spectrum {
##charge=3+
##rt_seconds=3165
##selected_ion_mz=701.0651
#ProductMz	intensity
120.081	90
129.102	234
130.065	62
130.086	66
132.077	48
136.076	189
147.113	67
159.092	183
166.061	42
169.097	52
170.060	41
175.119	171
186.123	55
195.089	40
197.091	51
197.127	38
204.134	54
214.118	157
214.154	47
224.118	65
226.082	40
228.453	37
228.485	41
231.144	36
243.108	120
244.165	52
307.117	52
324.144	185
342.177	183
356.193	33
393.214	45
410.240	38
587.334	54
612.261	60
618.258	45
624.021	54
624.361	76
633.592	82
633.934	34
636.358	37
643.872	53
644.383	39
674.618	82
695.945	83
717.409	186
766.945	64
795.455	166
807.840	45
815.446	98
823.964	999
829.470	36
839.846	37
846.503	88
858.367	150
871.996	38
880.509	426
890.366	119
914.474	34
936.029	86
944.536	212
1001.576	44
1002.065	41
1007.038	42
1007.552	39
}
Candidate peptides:
- VNQLGGVFINGRPLPNHIR (99%)
PTMs: none
Formula: C94H153N31O24
Calculated mass: 2100.1705 Da
Precursor mass error: +1.4 ppm
Bond coverage: 11 of 18
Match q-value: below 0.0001
Measured neutral mass: 2100.173 Da
Residues whose order the peaks leave open: V1-N2, N10-R12, P13-L14, P15-I18
Marked peaks:
- 823.964: y15(2+)
- 880.509: y16(2+)
- 944.536: y17(2+)
- 717.409: y12(2+)
- 342.177: b3
- 175.119: y1
- 795.455: y14(2+)
- 214.118: b2
- 243.108: int NQ
- 815.446: b8
- 120.081: Imm-F
- 846.503: y7
- 936.029: y17-NH3(2+)
- 766.945: y13(2+)
- 186.123: a2
- 587.334: y10(2+)
- 643.872: y11(2+)
- 197.091: b2-NH3
- 871.996: y16-NH3(2+)
- 636.358: y5
- 829.470: y7-NH3
- 356.193: int NQL

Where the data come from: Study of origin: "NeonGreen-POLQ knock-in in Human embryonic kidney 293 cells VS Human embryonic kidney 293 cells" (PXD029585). Sample organism: Homo sapiens. Conditions of this sample: strain: HEK-293T; material: nuclear extract; extract: mNeonGreen-Trap immunoprecipitation. Protease: trypsin. Setup: Orbitrap Exploris 480, HCD.